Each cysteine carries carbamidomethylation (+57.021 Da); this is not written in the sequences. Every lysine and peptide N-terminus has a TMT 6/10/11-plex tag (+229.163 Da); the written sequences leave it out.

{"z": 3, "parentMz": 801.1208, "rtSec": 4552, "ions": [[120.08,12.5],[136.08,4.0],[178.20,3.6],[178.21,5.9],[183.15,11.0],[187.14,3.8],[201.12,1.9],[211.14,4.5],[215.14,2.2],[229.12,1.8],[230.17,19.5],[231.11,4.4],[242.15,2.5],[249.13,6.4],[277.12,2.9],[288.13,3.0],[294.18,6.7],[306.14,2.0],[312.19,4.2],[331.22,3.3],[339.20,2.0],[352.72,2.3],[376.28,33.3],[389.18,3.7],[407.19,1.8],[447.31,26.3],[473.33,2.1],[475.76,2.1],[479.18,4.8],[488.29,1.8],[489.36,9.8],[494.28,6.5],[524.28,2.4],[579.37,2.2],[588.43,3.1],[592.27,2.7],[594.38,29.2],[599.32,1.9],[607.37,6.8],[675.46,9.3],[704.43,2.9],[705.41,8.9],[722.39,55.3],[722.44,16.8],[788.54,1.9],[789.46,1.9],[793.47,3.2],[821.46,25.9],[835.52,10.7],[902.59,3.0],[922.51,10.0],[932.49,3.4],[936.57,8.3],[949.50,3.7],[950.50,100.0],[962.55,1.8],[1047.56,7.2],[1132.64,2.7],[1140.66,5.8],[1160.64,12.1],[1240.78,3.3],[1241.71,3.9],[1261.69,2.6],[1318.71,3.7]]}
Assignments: {"y1+ +K": 376.28, "y2+ +A": 447.31, "y3+ +F": 594.38, "y4+ +Q": 722.44, "y5+ +L": 835.52, "y6+ +T": 936.57, "y8+ +GF": 1140.66, "y9+ +T": 1241.71, "b1+ +T": 331.22, "b2+ +Y": 494.28, "b3+ +L": 607.37, "b4+ +D": 722.39, "b5+ +V": 821.46, "b6+ +E": 950.50, "b7+ +P": 1047.56, "b8+ +I": 1160.64, "b9+ +T": 1261.69, "b10+ +G": 1318.71, "y4-H2O+": 704.43, "y4-NH3+": 705.41, "b6-H2O+": 932.49, "a3+": 579.37, "a5+": 793.47, "a6+": 922.51, "a8+": 1132.64, "int PI-CO": 183.15, "int IT-CO": 187.14, "int LD-CO": 201.12, "int PI": 211.14, "int IT": 215.14, "int LD": 229.12, "int LQ": 242.15, "int TGF-H2O": 288.13, "int PIT-H2O": 294.18, "int TGF": 306.14, "int PIT": 312.19, "int TGFT": 407.19, "imm(F)": 120.08, "imm(Y)": 136.08, "intact tag": 230.17}
Candidate peptides:
1) TYLDVEPITGFTLQFAK (0.99)
Modified residues: only the fixed ones; Molecular formula: C108[13C]8H179N21[15N]2O31; Monoisotopic mass: 2400.3346 Da; Mass error: +2.5 ppm; Matched intensity: 84%; Bonds covered: 16 of 16; Precursor neutral mass: 2400.341 Da

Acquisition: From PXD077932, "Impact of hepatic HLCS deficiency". Sample origin: Mus musculus. Experimental condition: run type: fraction series; material: liver; genotype: Hlcs floxed; time: 24 h fasted; tmt mix: eGFP-injected control and iCre-injected Hlcs liver knockout; fraction: 11. The proteins had been digested by trypsin. Acquired on Orbitrap Fusion Lumos with HCD.